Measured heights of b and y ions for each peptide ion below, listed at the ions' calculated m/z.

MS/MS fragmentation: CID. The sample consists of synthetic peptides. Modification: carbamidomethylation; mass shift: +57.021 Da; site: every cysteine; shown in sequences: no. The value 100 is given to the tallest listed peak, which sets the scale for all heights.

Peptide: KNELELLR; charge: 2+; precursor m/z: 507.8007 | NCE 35
175.119=8 (y_1), 243.145=5 (b_2), 288.203=5 (y_2), 372.188=4 (b_3), 386.732=3 (y_6^2),
401.287=14 (y_3), 443.753=6 (y_7^2), 485.272=10 (b_4), 530.330=17 (y_4), 614.314=6 (b_5),
643.414=23 (y_5), 727.398=2 (b_6), 772.456=33 (y_6), 840.483=9 (b_7), 886.499=100 (y_7)

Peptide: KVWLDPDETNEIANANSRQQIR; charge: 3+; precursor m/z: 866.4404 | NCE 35
527.334=2 (b_4), 635.852=2 (y_11^2), 642.361=11 (b_5), 807.919=2 (y_14^2), 848.912=1 (b_15^2),
854.441=2 (b_7), 872.440=6 (y_15^2), 929.954=2 (y_16^2), 978.480=100 (y_17^2), 1027.500=2 (b_18^2),
1035.994=27 (y_18^2), 1084.531=1 (b_9), 1092.536=17 (y_19^2), 1185.575=34 (y_20^2), 1212.101=1 (b_21^2),
1235.109=13 (y_21^2)

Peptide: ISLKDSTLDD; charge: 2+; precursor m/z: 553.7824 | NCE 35
201.123=14 (b_2), 249.072=27 (y_2), 279.168=1 (b_5^2), 314.207=1 (b_3), 362.156=5 (y_3),
429.750=3 (b_8^2), 442.302=5 (b_4), 453.724=3 (y_8^2), 463.203=6 (y_4), 487.264=100 (b_9^2),
497.240=3 (y_9^2), 644.361=8 (b_6), 665.262=6 (y_6), 745.409=11 (b_7), 793.357=16 (y_7),
858.493=60 (b_8), 906.441=33 (y_8), 973.520=9 (b_9), 993.474=15 (y_9)

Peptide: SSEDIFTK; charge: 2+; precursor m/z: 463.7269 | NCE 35
147.113=15 (y_1), 175.071=32 (b_2), 248.160=9 (y_2), 304.114=5 (b_3), 376.695=4 (y_6^2),
395.229=21 (y_3), 419.141=7 (b_4), 420.211=17 (y_7^2), 508.313=7 (y_4), 532.225=10 (b_5),
623.340=36 (y_5), 679.293=7 (b_6), 752.383=100 (y_6), 780.341=8 (b_7), 839.415=7 (y_7)

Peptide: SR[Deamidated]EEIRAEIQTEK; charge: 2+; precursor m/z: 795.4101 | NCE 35
245.124=3 (b_2), 276.155=5 (y_2), 374.167=5 (b_3), 377.203=55 (y_3), 422.220=2 (b_7^2),
486.741=26 (b_8^2), 505.262=19 (y_4), 543.283=4 (b_9^2), 544.309=12 (y_9^2), 607.312=10 (b_10^2),
608.830=22 (y_10^2), 618.346=65 (y_5), 657.836=8 (b_11^2), 673.352=100 (y_11^2), 722.357=6 (b_12^2),
747.388=61 (y_6), 751.894=44 (y_12^2), 772.395=39 (b_6), 818.425=24 (y_7), 843.432=16 (b_7),
972.474=50 (b_8), 974.527=20 (y_8), 1085.559=55 (b_9), 1087.611=33 (y_9), 1213.617=40 (b_10),
1216.653=19 (y_10), 1314.665=15 (b_11), 1345.696=27 (y_11), 1443.707=31 (b_12)

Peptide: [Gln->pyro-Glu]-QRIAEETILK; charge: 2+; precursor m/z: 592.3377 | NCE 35
260.197=19 (y_2), 268.140=8 (b_2), 355.677=2 (b_6^2), 373.281=8 (y_3), 381.224=6 (b_3),
402.229=1 (y_7^2), 406.201=7 (b_7^2), 452.262=3 (b_4), 458.771=4 (y_8^2), 462.743=3 (b_8^2),
474.329=33 (y_4), 519.285=2 (b_9^2), 536.822=2 (y_9^2), 581.304=15 (b_5), 603.371=44 (y_5),
710.347=19 (b_6), 732.414=25 (y_6), 803.451=63 (y_7), 811.394=23 (b_7), 916.535=100 (y_8),
924.479=35 (b_8), 1037.563=31 (b_9)

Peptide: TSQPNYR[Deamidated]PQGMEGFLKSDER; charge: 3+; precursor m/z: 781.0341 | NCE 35
304.162=6 (y_2), 634.801=2 (y_11^2), 691.305=2 (b_6), 698.830=3 (y_12^2), 747.400=26 (y_6),
825.899=7 (y_14^2), 848.390=2 (b_7), 907.431=4 (y_15^2), 964.452=3 (y_16^2), 1012.978=100 (y_17^2),
1019.470=8 (b_18^2), 1077.008=2 (y_18^2)

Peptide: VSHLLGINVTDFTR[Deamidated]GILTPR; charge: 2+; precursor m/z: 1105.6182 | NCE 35
324.167=4 (b_3), 373.219=38 (y_3), 437.251=12 (b_4), 486.303=49 (y_4), 550.335=35 (b_5),
575.317=1 (b_11^2), 588.822=3 (y_10^2), 599.388=8 (y_5), 607.356=29 (b_6), 639.346=2 (y_11^2),
656.409=100 (y_6), 699.375=2 (b_13^2), 720.440=67 (b_7), 745.902=2 (y_13^2), 777.917=2 (b_14^2),
802.444=1 (y_14^2), 813.494=17 (y_7), 834.483=26 (b_8), 887.497=3 (y_16^2), 914.542=24 (y_8),
919.512=3 (b_17^2), 933.552=62 (b_9), 944.039=4 (y_17^2), 970.036=4 (b_18^2), 1012.568=49 (y_18^2),
1018.562=8 (b_19^2), 1034.599=19 (b_10), 1056.084=10 (y_19^2), 1061.610=38 (y_9), 1149.626=32 (b_11),
1176.637=23 (y_10), 1277.685=57 (y_11), 1296.695=27 (b_12), 1376.753=25 (y_12), 1397.742=11 (b_13),
1490.796=69 (y_13), 1554.828=12 (b_14), 1603.880=11 (y_14), 1611.849=3 (b_15), 1660.902=43 (y_15),
1724.933=24 (b_16), 1773.986=24 (y_16), 1838.017=18 (b_17), 1887.070=11 (y_17), 1939.065=15 (b_18)

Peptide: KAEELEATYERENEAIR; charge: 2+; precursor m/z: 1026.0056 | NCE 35
329.182=5 (b_3), 359.240=49 (y_3), 436.722=1 (b_8^2), 458.225=6 (b_4), 488.283=11 (y_4),
571.309=14 (b_5), 582.775=2 (b_10^2), 590.291=3 (y_9^2), 602.326=66 (y_5), 640.815=3 (y_10^2),
660.825=4 (b_11^2), 676.334=100 (y_11^2), 700.351=34 (b_6), 725.346=3 (b_12^2), 731.368=60 (y_6),
740.855=5 (y_12^2), 771.388=24 (b_7), 782.368=7 (b_13^2), 797.397=70 (y_13^2), 846.889=13 (b_14^2),
861.918=78 (y_14^2), 872.436=19 (b_8), 882.408=31 (b_15^2), 887.469=68 (y_7), 926.440=54 (y_15^2),
938.950=19 (b_16^2), 961.958=71 (y_16^2), 1035.499=5 (b_9), 1164.542=50 (b_10), 1179.575=11 (y_9),
1280.623=14 (y_10), 1320.643=23 (b_11), 1351.660=54 (y_11), 1449.686=55 (b_12), 1480.703=4 (y_12),
1563.729=13 (b_13), 1593.787=3 (y_13), 1692.771=58 (b_14), 1763.808=11 (b_15), 1851.872=2 (y_15),
1876.892=56 (b_16)

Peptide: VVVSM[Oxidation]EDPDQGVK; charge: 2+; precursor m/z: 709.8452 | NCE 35
298.213=9 (b_3), 303.203=6 (y_3), 385.245=3 (b_4), 431.261=11 (y_4), 517.727=9 (y_9^2),
532.280=11 (b_5), 546.288=1 (y_5), 561.243=17 (y_10^2), 610.777=100 (y_11^2), 643.341=73 (y_6),
660.311=5 (y_12^2), 661.323=18 (b_6), 758.368=37 (y_7), 776.349=39 (b_7), 873.402=2 (b_8),
887.411=36 (y_8), 988.429=8 (b_9), 1034.446=17 (y_9), 1116.488=10 (b_10), 1121.478=66 (y_10),
1173.509=2 (b_11), 1220.546=24 (y_11), 1272.578=36 (b_12)

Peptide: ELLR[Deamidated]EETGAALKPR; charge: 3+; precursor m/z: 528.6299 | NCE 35
175.119=1 (y_1), 243.134=3 (b_2), 272.172=4 (y_2), 292.698=3 (y_5^2), 328.216=1 (y_6^2),
356.218=8 (b_3), 386.198=1 (b_6^2), 400.267=5 (y_3), 407.251=21 (y_8^2), 436.722=5 (b_7^2),
471.772=65 (y_9^2), 500.751=2 (b_9^2), 513.351=6 (y_4), 536.269=100 (b_10^2), 584.388=5 (y_5),
614.836=37 (y_11^2), 655.425=1 (y_6), 671.378=26 (y_12^2), 712.446=1 (y_7), 727.920=1 (y_13^2),
813.494=1 (y_8)

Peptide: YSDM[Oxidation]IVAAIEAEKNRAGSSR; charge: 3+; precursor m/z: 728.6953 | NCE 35
251.103=3 (b_2), 366.130=3 (b_3), 438.244=3 (y_8^2), 477.242=2 (y_5), 502.765=2 (y_9^2),
513.165=4 (b_4), 538.284=9 (y_10^2), 602.805=10 (y_11^2), 626.249=6 (b_5), 633.343=2 (y_6),
659.347=13 (y_12^2), 694.866=14 (y_13^2), 719.350=10 (b_13^2), 779.918=100 (y_15^2), 796.355=2 (b_7),
836.460=41 (y_16^2), 854.422=1 (b_15^2), 867.392=2 (b_8), 909.978=16 (y_17^2), 961.967=2 (b_18^2),
967.492=49 (y_18^2), 980.476=2 (b_9), 1011.008=29 (y_19^2), 1180.555=1 (b_11)